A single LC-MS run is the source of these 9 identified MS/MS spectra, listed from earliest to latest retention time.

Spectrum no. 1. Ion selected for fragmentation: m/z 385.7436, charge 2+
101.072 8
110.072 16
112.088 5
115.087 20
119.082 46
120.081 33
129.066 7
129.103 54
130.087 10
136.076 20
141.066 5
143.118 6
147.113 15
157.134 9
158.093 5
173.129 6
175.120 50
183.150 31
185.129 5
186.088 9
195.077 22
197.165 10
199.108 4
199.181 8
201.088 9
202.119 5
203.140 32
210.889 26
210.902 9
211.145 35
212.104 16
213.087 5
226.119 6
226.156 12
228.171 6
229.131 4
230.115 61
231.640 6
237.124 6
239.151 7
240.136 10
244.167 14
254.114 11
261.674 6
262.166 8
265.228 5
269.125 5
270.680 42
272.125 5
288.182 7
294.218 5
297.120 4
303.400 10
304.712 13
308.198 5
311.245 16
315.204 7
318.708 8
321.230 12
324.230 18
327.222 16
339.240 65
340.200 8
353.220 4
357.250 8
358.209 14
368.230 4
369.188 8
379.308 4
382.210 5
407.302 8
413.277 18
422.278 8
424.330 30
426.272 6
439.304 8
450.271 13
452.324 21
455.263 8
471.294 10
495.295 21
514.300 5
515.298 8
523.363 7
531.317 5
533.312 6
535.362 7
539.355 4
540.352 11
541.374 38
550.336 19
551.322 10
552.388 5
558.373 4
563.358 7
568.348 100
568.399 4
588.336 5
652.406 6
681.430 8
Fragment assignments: {"203.140": "y2 +IA", "413.277": "y4 +PI", "541.374": "y5 +K", "230.115": "b2 +TQ", "358.209": "b3 +K", "455.263": "b4 +P", "568.348": "b5 +I", "681.430": "b6 +I", "185.129": "y2-H2O", "652.406": "y6-NH3", "212.104": "b2-H2O", "213.087": "b2-NH3", "340.200": "b3-H2O", "550.336": "b5-H2O", "551.322": "b5-NH3", "202.119": "a2", "540.352": "a5", "324.230": "internal PII", "339.240": "internal KPI", "452.324": "internal KPII", "101.072": "Imm-Q"}
Putative peptide: TQKPIIA
ID confidence: high, 95%
Alternative assignments: none found
Chemical formula: C35H63N9O10 | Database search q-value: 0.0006 | Observed mass: 769.473 Da

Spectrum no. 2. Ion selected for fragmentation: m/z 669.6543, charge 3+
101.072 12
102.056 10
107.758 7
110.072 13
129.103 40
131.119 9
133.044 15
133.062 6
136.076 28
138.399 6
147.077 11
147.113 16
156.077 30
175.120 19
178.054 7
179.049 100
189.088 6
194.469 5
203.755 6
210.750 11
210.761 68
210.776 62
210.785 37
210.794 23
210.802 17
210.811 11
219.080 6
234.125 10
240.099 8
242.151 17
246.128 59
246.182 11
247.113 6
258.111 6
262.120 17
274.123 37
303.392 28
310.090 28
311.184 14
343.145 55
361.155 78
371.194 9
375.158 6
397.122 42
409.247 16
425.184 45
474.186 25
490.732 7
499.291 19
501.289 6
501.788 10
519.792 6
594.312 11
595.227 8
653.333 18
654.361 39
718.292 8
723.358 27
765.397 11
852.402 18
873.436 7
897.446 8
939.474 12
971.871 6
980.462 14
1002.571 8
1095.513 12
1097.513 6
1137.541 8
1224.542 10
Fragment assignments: {"156.077": "y1 +H", "654.361": "y6", "897.446": "y8 +DQ", "311.184": "b3 +GPR", "594.312": "b5 +PW", "723.358": "b6 +E", "852.402": "b7 +E", "980.462": "b8 +Q", "490.732": "b8^2", "1224.542": "b10 +ED", "765.397": "y7-NH3", "101.072": "Imm-Q", "102.056": "Imm-E", "110.072": "Imm-H"}
Putative peptide: GPRPWEEQEDQPTTAKH at M+1
ID confidence: high, 90%
Alternative assignments: none found
Chemical formula: C86H128N26O30 | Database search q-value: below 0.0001 | Observed mass: 2005.941 Da (M+1 peak)

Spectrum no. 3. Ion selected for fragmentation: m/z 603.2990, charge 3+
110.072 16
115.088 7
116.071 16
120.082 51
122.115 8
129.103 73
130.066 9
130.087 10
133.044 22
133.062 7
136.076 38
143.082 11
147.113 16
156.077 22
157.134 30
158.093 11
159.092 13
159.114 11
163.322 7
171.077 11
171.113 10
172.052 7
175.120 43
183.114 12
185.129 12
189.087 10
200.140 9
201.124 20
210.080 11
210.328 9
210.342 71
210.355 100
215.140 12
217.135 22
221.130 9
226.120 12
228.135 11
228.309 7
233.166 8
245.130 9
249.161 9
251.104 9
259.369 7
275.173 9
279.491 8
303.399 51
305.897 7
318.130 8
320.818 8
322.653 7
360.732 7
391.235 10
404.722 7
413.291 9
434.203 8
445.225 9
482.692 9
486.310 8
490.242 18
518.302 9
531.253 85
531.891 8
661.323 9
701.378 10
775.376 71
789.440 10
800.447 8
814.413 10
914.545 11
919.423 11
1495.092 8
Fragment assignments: {"175.120": "y1 +R", "434.203": "y4 +GSD", "531.253": "y5 +P", "775.376": "y7 +PF", "189.087": "b2 +ST", "318.130": "b3 +E", "919.423": "b8", "158.093": "y1-NH3", "171.077": "b2-H2O", "120.082": "Imm-F", "133.044": "Imm-C(cam)"}
Putative peptide: STEVDKVC[Carbamidomethyl]LPFPGSDR at M+1
ID confidence: high, 90%
Alternative assignments: none found
Chemical formula: C77H123N21O27S | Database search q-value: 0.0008 | Observed mass: 1806.875 Da (M+1 peak)

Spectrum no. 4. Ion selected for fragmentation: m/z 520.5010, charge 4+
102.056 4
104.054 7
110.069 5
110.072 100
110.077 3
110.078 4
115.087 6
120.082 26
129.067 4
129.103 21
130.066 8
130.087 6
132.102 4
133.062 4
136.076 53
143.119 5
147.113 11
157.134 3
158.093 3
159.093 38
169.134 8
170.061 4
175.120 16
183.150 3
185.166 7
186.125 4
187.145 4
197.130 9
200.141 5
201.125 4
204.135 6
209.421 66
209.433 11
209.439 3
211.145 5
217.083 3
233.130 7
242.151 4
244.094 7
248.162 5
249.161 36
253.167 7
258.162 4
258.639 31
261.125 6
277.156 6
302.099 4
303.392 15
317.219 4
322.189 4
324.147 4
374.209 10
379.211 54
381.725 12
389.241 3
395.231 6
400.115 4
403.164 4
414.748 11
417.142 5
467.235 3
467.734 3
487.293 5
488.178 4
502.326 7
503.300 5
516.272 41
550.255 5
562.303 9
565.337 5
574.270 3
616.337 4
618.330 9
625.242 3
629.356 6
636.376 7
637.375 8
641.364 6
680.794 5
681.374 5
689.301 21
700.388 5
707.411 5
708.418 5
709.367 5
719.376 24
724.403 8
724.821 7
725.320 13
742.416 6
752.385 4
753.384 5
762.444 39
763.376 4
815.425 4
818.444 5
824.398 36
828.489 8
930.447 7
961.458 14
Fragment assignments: {"175.120": "y1 +R", "322.189": "y2 +F", "379.211": "y3 +G", "516.272": "y4 +H", "258.639": "y4^2", "629.356": "y5 +I", "700.388": "y6 +A", "815.425": "y7 +D", "930.447": "y8 +D", "562.303": "b4", "709.367": "b5 +F", "824.398": "b6 +D", "961.458": "b7 +H", "574.270": "b8^2 +W", "689.301": "b10^2 +DD", "724.821": "b11^2 +A", "158.093": "y1-NH3", "550.255": "y9-NH3^2", "253.167": "b2-NH3", "681.374": "a5", "302.099": "internal DDA", "324.147": "internal HW", "417.142": "internal WDD", "488.178": "internal WDDA", "102.056": "Imm-E", "110.072": "Imm-H", "120.082": "Imm-F", "136.076": "Imm-Y", "159.093": "Imm-W", "725.320": "b11^2 iso1"}
Putative peptide: LRYEFDHWDDAIHGFR at M+2
ID confidence: very high, 99%
Alternative assignments: none found
Chemical formula: C96H129N27O26 | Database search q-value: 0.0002 | Observed mass: 2077.975 Da (M+2 peak)

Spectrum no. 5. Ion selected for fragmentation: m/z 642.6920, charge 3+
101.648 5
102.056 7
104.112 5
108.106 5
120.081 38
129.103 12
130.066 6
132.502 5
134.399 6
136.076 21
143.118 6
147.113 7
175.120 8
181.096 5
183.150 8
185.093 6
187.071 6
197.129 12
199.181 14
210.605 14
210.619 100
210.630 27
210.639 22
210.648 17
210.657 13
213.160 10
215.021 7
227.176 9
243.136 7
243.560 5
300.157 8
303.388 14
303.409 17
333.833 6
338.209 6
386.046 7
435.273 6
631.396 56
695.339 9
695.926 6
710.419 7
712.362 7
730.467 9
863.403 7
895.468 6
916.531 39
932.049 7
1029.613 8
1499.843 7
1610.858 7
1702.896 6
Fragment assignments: {"175.120": "y1 +R", "435.273": "y3 +LF", "631.396": "y5 +PV", "730.467": "y6 +V", "916.531": "y8 +GE", "1029.613": "y9 +I", "227.176": "b2 +LL", "712.362": "b7", "338.209": "b3-H2O", "695.339": "b7-NH3", "199.181": "a2", "300.157": "internal IGE", "102.056": "Imm-E", "120.081": "Imm-F"}
Putative peptide: LLEANGNPSIGEVPVLFR at M+1
ID confidence: high, 90%
Alternative assignments: none found
Chemical formula: C87H141N23O26 | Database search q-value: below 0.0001 | Observed mass: 1925.054 Da (M+1 peak)

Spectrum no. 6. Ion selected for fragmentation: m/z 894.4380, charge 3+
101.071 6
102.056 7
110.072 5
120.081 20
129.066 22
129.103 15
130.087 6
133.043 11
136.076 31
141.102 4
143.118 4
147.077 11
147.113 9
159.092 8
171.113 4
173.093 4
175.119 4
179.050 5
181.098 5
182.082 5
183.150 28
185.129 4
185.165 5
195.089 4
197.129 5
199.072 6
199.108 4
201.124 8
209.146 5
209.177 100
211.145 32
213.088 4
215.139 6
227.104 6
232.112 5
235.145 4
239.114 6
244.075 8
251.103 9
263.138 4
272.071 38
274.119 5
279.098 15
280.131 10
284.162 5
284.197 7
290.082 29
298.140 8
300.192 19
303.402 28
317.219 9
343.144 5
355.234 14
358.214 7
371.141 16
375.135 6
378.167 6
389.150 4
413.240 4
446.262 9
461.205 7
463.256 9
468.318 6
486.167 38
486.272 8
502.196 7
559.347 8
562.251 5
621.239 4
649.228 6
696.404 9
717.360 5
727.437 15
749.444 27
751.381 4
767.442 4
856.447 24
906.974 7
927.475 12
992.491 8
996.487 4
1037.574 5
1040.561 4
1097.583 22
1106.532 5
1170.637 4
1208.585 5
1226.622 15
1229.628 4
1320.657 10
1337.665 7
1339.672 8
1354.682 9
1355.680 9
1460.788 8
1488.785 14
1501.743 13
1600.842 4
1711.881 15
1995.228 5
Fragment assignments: {"147.113": "y1 +K", "317.219": "y3 +GL", "446.262": "y4 +E", "559.347": "y5 +L", "696.404": "y6 +H", "767.442": "y7 +A", "927.475": "y8 +C[Carbamidomethyl]", "1040.561": "y9 +L", "1097.583": "y10 +G", "1226.622": "y11 +E", "1354.682": "y12 +Q", "1501.743": "y13 +F", "751.381": "y13^2", "1711.881": "y15 +PL", "856.447": "y15^2", "906.974": "y16^2 +T", "290.082": "b2 +EC[Carbamidomethyl]", "389.150": "b3 +V", "129.103": "y1-H2O", "130.087": "y1-NH3", "300.192": "y3-NH3", "1337.665": "y12-NH3", "272.071": "b2-H2O", "371.141": "b3-H2O", "486.167": "b4-H2O", "649.228": "b5-H2O", "102.056": "a1", "143.118": "internal GL-CO", "171.113": "internal GL", "181.098": "internal TP-H2O", "183.150": "internal PL-CO", "199.108": "internal TP", "201.124": "internal VT", "211.145": "internal PL", "235.145": "internal YV-CO", "251.103": "internal DY-CO", "263.138": "internal YV", "279.098": "internal DY", "358.214": "internal PLF", "375.135": "internal C[Carbamidomethyl]VD", "378.167": "internal VDY", "413.240": "internal TTPL", "486.272": "internal PLFQ", "101.071": "Imm-Q", "110.072": "Imm-H", "120.081": "Imm-F", "133.043": "Imm-C(cam)", "136.076": "Imm-Y", "1355.680": "y12 iso1"}
Putative peptide: EC[Carbamidomethyl]VDYVTTPLFQEGLC[Carbamidomethyl]AHLEGLK at M+2
ID confidence: very high, 99%
Alternative assignments: none found
Chemical formula: C118H183N29O38S2 | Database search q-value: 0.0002 | Observed mass: 2680.292 Da (M+2 peak)

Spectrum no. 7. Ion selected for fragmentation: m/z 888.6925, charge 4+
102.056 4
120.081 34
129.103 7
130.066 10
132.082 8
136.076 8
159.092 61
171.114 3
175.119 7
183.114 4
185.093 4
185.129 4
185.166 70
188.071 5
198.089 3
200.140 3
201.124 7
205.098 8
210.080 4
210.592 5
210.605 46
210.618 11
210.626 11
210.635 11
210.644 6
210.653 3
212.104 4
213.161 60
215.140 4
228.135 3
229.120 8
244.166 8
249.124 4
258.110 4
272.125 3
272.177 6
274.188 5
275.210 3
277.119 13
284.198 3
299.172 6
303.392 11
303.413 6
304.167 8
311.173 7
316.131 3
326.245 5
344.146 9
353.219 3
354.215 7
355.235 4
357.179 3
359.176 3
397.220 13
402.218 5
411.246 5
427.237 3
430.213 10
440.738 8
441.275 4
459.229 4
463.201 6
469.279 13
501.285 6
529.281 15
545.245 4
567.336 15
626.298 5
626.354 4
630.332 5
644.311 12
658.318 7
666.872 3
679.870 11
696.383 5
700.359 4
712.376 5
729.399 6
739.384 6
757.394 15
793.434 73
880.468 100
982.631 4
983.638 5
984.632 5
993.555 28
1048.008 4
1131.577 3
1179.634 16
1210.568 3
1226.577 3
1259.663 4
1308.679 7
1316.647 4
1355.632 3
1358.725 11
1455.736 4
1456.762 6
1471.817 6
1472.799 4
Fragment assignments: {"175.119": "y1 +R", "274.188": "y2 +V", "411.246": "y3 +H", "567.336": "y5 +GV", "696.383": "y6 +E", "793.434": "y7 +P", "397.220": "y7^2", "880.468": "y8 +S", "440.738": "y8^2", "993.555": "y9 +I", "1179.634": "y10 +W", "1308.679": "y11 +E", "1455.736": "y12 +F", "213.161": "b2 +LV", "326.245": "b3 +L", "441.275": "b4 +D", "700.359": "b7 +DGS", "1048.008": "b22^2", "185.166": "a2", "183.114": "internal IS-H2O", "185.093": "internal SP", "200.140": "internal NI-CO", "201.124": "internal IS", "228.135": "internal NI", "229.120": "internal LD", "249.124": "internal FE-CO", "272.125": "internal DGV", "277.119": "internal FE", "304.167": "internal GVF", "316.131": "internal EW", "344.146": "internal LDD", "463.201": "internal FEW", "102.056": "Imm-E", "120.081": "Imm-F", "159.092": "Imm-W"}
Putative peptide: LVLDDGSASSATGDIHGNIDGVFEWISPEGVHVR at M+2
ID confidence: high, 85%
Alternative assignments: none found
Chemical formula: C155H237N43O53 | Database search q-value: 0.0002 | Observed mass: 3550.741 Da (M+2 peak)

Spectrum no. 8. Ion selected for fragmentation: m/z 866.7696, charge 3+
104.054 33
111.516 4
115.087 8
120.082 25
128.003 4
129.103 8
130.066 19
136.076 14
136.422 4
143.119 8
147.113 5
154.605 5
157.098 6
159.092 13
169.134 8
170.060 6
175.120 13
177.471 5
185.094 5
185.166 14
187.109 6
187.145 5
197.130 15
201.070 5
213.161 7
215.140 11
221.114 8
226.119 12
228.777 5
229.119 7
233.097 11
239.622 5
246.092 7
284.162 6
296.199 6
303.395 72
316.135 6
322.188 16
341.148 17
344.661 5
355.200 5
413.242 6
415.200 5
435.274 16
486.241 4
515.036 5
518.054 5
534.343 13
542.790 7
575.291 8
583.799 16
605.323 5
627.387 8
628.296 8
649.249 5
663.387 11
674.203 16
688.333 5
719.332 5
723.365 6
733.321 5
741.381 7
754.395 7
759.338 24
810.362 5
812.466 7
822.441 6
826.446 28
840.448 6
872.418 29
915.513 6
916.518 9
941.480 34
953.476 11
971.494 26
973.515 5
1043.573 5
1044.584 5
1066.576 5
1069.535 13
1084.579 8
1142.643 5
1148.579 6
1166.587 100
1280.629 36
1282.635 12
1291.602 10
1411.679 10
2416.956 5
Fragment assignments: {"175.120": "y1 +R", "322.188": "y2 +F", "435.274": "y3 +I", "534.343": "y4 +V", "663.387": "y5 +E", "826.446": "y6 +Y", "941.480": "y7 +D", "1069.535": "y8 +Q", "1166.587": "y9 +P", "583.799": "y9^2", "1280.629": "y10 +N", "1411.679": "y11 +M", "316.135": "b3 +MPS", "415.200": "b4 +V", "486.241": "b5 +A", "759.338": "b8 +GTD", "872.418": "b9 +L", "971.494": "b10 +V", "1084.579": "b11 +L", "1148.579": "y9-H2O", "575.291": "y9-NH3^2", "953.476": "b10-H2O", "1066.576": "b11-H2O", "157.098": "internal PS-CO", "185.094": "internal PS", "185.166": "internal LV-CO", "187.109": "internal SV", "187.145": "internal LT-CO", "197.130": "internal LT-H2O", "213.161": "internal LV", "215.140": "internal LT", "226.119": "internal PQ", "229.119": "internal DL", "233.097": "internal TM", "246.092": "internal MN", "284.162": "internal PSV", "341.148": "internal PQD", "355.200": "internal PSVA", "104.054": "Imm-M", "120.082": "Imm-F", "136.076": "Imm-Y"}
Putative peptide: MPSVAGTDLVLTMNPQDYEVIFR at M+2
ID confidence: very high, 99%
Alternative assignments: none found
Chemical formula: C115H182N28O36S2 | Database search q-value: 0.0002 | Observed mass: 2597.287 Da (M+2 peak)

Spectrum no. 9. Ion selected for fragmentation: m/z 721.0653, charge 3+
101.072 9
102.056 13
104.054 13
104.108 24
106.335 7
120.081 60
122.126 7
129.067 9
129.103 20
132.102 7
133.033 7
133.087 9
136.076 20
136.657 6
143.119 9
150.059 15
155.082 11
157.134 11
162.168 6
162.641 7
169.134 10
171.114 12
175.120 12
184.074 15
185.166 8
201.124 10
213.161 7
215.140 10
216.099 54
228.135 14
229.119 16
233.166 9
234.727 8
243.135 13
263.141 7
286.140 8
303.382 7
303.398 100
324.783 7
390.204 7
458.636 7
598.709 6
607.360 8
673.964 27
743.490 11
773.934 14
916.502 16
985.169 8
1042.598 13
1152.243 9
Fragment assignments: {"175.120": "y1 +R", "743.490": "y6", "773.934": "y13^2", "916.502": "y16^2 +DAV", "216.099": "b2 +TN", "286.140": "internal DAV", "390.204": "internal IEF", "102.056": "Imm-E", "120.081": "Imm-F"}
Putative peptide: TNLDAVIEFAIDDSLLVRR at M+1
ID confidence: high, 90%
Alternative assignments: none found
Chemical formula: C95H158N26O31 | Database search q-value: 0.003 | Observed mass: 2160.174 Da (M+1 peak)

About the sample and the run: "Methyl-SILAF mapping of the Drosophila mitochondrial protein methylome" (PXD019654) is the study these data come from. The specimen is from Drosophila melanogaster. The study maps mitochondrial protein methylation in Drosophila larvae using stable isotope labelling of amino acids in flies (methyl-SILAF) on holidic food. These runs appear to test whether folate species contribute methyl groups to proteins: larvae were fed heavy-labelled serine and total lysates were compared with a background run. The digesting enzyme was trypsin. Fragmentation mode: HCD.